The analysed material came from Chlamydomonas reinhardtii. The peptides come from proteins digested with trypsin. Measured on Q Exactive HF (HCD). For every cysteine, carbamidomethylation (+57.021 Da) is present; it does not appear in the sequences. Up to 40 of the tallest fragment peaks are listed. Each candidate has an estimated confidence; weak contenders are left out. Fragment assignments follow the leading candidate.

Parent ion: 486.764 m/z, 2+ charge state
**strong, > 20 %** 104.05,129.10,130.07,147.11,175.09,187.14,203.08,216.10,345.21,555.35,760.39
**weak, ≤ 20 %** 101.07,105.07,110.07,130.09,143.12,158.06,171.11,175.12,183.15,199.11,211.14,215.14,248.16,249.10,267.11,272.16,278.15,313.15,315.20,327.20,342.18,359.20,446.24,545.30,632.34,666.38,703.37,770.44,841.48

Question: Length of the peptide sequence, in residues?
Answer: Its length is 9 residues.

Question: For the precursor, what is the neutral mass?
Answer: From (m/z − 1.00728) × 2 we get 971.513 Da.

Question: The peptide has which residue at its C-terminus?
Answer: Lysine, symbol K.

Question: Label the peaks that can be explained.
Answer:
345.21 → y3
175.09 → a2
104.05 → imm(M)
555.35 → y5
203.08 → b2
147.11 → y1
216.10 → int(SQ)
129.10 → y1-H2O
770.44 → y7
101.07 → imm(Q)
183.15 → int(PI-CO)
248.16 → y2
327.20 → y3-H2O
841.48 → y8
130.09 → y1-NH3
666.38 → y6-NH3
199.11 → int(PT)
313.15 → int(SQP)
171.11 → int(PT-CO)
211.14 → int(PI)

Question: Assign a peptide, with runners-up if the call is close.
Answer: MASQPIPTK
Certainty: 99%

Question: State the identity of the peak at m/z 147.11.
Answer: m/z 147.11 is labelled y1, which refers to the last residue (K), charge 1+.